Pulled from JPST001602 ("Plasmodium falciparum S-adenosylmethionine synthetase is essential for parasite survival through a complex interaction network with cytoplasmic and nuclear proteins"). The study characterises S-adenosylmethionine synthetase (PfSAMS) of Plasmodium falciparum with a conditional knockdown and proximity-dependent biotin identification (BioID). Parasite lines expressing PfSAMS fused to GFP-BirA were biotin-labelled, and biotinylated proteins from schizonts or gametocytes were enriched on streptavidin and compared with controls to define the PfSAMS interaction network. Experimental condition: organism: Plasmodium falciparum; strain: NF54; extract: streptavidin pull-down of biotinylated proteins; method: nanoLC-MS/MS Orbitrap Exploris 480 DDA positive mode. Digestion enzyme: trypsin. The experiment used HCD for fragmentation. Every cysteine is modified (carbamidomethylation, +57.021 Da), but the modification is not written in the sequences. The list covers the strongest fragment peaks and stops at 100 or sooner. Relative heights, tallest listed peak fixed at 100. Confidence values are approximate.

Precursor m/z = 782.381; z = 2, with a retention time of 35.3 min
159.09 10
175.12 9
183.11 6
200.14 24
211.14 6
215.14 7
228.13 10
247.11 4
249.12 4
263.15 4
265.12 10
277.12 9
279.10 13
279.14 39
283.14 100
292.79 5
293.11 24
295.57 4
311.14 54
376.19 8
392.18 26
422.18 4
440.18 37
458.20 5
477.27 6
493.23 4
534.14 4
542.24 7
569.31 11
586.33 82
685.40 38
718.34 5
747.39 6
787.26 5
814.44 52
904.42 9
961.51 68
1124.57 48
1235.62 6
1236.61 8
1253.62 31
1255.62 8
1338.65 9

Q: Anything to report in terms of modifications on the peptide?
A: The answer is no.

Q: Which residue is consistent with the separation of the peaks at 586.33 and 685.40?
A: The residue mass of valine (V) is 99.07, which matches the gap of 99.07.

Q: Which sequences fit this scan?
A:
- FYEYFEVPLNSR | firm, 99%

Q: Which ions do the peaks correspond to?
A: a2 (283.14) | y5 (586.33) | y8 (961.51) | b2 (311.14) | y7 (814.44) | y9 (1124.57) | y6 (685.40) | b3 (440.18) | y10 (1253.62) | int(LN-CO) (200.14) | int(YE) (293.11) | y5-NH3 (569.31) | int(LN) (228.13) | int(YE-CO) (265.12) | int(FE) (277.12) | y1 (175.12) | y10-H2O iso1 (1236.61) | y3 (376.19) | int(PL) (211.14) | y10-H2O (1235.62) | int(FE-CO) (249.12) | b3-H2O (422.18)

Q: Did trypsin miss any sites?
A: It has none.

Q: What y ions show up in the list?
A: y1, y3, y5, y6, y7, y8, y9 and y10.

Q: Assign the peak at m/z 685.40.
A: The peak at m/z 685.40 belongs to y6, i.e. the last 6 residues (VPLNSR), charge 1+.

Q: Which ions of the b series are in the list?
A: b2 and b3.